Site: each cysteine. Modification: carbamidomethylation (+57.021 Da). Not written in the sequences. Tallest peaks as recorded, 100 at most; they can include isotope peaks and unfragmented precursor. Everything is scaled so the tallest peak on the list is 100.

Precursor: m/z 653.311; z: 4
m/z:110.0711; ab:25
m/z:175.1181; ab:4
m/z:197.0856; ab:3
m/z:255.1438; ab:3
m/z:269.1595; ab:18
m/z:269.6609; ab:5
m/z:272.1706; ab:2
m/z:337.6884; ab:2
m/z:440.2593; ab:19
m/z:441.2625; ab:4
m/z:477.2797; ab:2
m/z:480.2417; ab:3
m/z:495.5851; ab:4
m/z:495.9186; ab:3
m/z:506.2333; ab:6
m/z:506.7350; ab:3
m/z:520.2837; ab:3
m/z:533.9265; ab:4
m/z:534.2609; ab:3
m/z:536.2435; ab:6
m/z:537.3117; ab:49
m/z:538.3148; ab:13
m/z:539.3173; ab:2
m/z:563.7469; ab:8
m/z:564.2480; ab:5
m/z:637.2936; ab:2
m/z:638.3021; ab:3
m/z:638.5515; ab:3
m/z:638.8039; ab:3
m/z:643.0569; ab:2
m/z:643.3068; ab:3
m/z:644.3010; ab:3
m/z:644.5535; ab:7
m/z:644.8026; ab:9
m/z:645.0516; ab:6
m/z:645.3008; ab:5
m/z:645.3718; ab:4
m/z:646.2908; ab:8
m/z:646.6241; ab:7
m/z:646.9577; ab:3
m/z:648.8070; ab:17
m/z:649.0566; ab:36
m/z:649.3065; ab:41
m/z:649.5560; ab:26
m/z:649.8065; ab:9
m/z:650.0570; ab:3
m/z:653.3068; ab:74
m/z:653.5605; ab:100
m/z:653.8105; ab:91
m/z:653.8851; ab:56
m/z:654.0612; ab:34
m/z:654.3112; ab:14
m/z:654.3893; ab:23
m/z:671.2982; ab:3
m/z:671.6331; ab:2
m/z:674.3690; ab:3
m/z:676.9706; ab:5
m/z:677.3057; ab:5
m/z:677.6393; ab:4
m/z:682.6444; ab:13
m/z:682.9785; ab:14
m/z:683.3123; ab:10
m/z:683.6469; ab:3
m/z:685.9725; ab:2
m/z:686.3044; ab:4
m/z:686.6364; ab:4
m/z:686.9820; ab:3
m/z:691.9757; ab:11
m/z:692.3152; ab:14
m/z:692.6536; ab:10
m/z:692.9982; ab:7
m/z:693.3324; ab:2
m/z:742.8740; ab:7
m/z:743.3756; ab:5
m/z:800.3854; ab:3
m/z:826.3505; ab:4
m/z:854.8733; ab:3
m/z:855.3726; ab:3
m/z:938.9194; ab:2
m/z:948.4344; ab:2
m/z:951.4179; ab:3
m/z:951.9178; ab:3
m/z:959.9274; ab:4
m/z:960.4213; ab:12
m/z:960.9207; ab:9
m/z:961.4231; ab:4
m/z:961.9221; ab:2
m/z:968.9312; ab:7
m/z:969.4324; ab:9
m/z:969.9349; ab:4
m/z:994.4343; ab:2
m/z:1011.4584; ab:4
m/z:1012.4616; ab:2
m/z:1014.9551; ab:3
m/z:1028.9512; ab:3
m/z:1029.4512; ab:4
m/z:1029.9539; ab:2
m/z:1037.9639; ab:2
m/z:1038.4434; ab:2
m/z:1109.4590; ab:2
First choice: SYREFRGDDGRGGGTGGPNHPPAPR (very strong, 99%)
PTMs: none
Theoretical neutral mass: 2609.2232 Da
Explained intensity: 75%
Protein match: Protein PRRC2A (PRRC2A, P48634)
Taxon: Homo sapiens
Stretches of unproven order: S1-E4, R6-D8, G10-N19, P22-A23
Fragment annotation: precursor++++ isotope at 653.5605 | precursor++++ 2nd isotope at 653.8105 | precursor++++ at 653.3068 | y(5) at 537.3117 | precursor-NH3++++ isotope at 649.3065 | precursor-NH3++++ at 649.0566 | precursor++++ 3rd isotope at 654.0612 | precursor-NH3++++ 2nd isotope at 649.5560 | immonium H at 110.0711 | y(4) at 440.2593 | y(5)++ at 269.1595 | precursor-H2O++++ at 648.8070 | b(20)+++ isotope at 692.3152 | y(5) isotope at 538.3148 | b(19)-NH3++ at 960.4213 | b(20)+++ at 691.9757 | b(20)+++ 2nd isotope at 692.6536 | precursor-NH3++++ 3rd isotope at 649.8065 | b(19)-NH3++ isotope at 960.9207 | b(19)++ isotope at 969.4324 | b(19)+++ at 646.2908 | b(9)++ at 563.7469 | b(19)+++ isotope at 646.6241 | b(19)++ at 968.9312 | y(16)++ at 742.8740 | b(4) at 536.2435 | b(8)++ at 506.2333 | y(5)++ isotope at 269.6609 | b(9)++ isotope at 564.2480 | y(16)++ isotope at 743.3756 | b(19)-H2O++ at 959.9274 | b(19)++ 2nd isotope at 969.9349 | y(16)+++ at 495.5851 | y(17)+++ at 533.9265 | y(4) isotope at 441.2625 | b(19)-NH3++ 2nd isotope at 961.4231 | y(1) at 175.1181 | b(8) at 1011.4584 | b(20)-NH3++ isotope at 1029.4512 | y(17)+++ isotope at 534.2609 | b(19)+++ 2nd isotope at 646.9577 | b(17)-NH3++ at 854.8733 | y(16)+++ isotope at 495.9186 | b(20)-NH3++ at 1028.9512 | b(17)-NH3++ isotope at 855.3726 | y(5)-NH3 at 520.2837 | y(20)+++ at 643.3068 | y(2)-NH3 at 255.1438 | y(6) at 674.3690 | y(17)++ at 800.3854 | b(8)++ isotope at 506.7350 | y(5) 2nd isotope at 539.3173 | b(8) isotope at 1012.4616 | b(9)-NH3 at 1109.4590 | b(20)-NH3++ 2nd isotope at 1029.9539 | y(6)++ at 337.6884 | y(2) at 272.1706 | b(8)-NH3 at 994.4343 | b(19)-NH3++ 3rd isotope at 961.9221

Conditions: The sample is from Homo sapiens. Protein cleavage by trypsin. Fragmentation used: HCD.